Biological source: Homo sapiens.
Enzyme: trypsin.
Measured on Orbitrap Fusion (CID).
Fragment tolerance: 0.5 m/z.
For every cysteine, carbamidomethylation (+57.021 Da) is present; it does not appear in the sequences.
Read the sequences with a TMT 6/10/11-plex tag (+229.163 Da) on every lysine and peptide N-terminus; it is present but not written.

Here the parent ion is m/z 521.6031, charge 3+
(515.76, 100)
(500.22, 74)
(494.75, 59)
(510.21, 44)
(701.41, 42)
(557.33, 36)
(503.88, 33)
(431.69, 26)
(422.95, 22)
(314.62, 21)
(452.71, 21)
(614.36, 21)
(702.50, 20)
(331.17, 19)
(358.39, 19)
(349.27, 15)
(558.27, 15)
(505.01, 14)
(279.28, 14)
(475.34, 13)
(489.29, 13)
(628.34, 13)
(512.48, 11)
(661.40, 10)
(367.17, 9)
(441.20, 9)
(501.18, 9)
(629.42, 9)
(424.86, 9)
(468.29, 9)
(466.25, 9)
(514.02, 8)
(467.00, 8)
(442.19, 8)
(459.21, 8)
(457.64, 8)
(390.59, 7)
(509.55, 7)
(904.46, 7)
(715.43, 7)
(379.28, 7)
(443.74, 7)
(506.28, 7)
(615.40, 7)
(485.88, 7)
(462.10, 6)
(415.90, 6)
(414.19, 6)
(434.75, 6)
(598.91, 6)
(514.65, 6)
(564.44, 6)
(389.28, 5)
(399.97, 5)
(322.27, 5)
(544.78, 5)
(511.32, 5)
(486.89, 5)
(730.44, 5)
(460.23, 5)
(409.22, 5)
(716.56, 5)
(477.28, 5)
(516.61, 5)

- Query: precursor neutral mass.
  In daltons, 1561.787, from (m/z − 1.00728) × 3.

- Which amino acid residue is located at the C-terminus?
  Arginine, i.e. R.

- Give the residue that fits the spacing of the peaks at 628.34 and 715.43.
  The interval measures 87.09 and matches serine (S), residue mass 87.03.

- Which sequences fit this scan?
  HFNSM[+15.9949]SGPATLR (confidence 99%)

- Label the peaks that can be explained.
  y_5^2 279.28
b_3^2 314.62
b_4^2 358.39
b_1 367.17
y_3 389.28
y_8^2 424.86
b_5^2 431.69
b_6-H2O^2 466.25
y_9^2 468.29
b_6^2 475.34
b_7-H2O^2 494.75
b_7^2 503.88
precursor-H2O^3 515.76
y_5 557.33
y_5 iso1 558.27
y_11^2 598.91
y_6 614.36
y_6 iso1 615.40
b_3 628.34
y_7 701.41
y_7 iso1 702.50
b_4 715.43

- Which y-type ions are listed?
  y3, y5, y6, y7, y8, y9 and y11.

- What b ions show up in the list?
  b1, b3, b4, b5, b6 and b7.

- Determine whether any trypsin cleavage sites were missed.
  None present.

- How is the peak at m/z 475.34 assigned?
  At m/z 475.34 the ion is b_6^2, which denotes the first 6 residues (HFNSMS), charge 2+.